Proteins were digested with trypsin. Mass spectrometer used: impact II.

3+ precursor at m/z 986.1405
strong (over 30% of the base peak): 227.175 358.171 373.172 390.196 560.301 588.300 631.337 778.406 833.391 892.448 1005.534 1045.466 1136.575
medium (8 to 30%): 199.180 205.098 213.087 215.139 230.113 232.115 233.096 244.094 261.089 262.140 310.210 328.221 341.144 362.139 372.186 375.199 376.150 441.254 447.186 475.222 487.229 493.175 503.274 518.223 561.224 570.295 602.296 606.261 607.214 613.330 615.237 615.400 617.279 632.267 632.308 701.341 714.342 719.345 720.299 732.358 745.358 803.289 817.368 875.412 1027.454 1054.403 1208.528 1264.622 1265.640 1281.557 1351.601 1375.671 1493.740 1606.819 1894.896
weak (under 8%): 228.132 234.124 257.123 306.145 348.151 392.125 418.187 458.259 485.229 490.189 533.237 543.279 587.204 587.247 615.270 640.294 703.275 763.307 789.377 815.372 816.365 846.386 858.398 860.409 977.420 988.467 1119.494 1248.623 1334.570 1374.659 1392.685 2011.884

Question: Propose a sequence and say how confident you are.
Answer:
* LLTMEMNPDYAAITQQMLNFAGLQDK	secure, 99%

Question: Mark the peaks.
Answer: 199.18 a2; 205.10 TM-CO internal; 213.09 PD internal; 215.14 LT internal; 227.18 b2; 228.13 LN internal; 230.11 TQ internal; 233.10 TM internal; 257.12 QQ internal; 261.09 ME internal; 262.14 y2; 306.15 YAA internal; 310.21 b3-H2O; 328.22 b3; 358.17 TQQ internal; 362.14 TME internal; 372.19 y3-H2O; 373.17 y3-NH3; 375.20 LNF internal; 376.15 PDY internal; 390.20 y3; 441.25 b4-H2O; 447.19 PDYA internal; 475.22 LTME internal; 487.23 QMLN internal; 490.19 NPDY internal; 493.18 TMEM internal; 518.22 PDYAA internal; 543.28 y5-NH3; 560.30 y5; 570.30 b5-H2O; 588.30 b5; 613.33 y6-H2O; 631.34 y6; 719.35 b6; 778.41 y7; 815.37 b7-H2O; 816.37 b7-NH3; 833.39 b7; 892.45 y8; 1005.53 y9; 1027.45 b9-H2O; 1045.47 b9; 1136.58 y10; 1208.53 b10; 1264.62 y11; 1375.67 y12-NH3; 1392.69 y12; 1493.74 y13; 1606.82 y14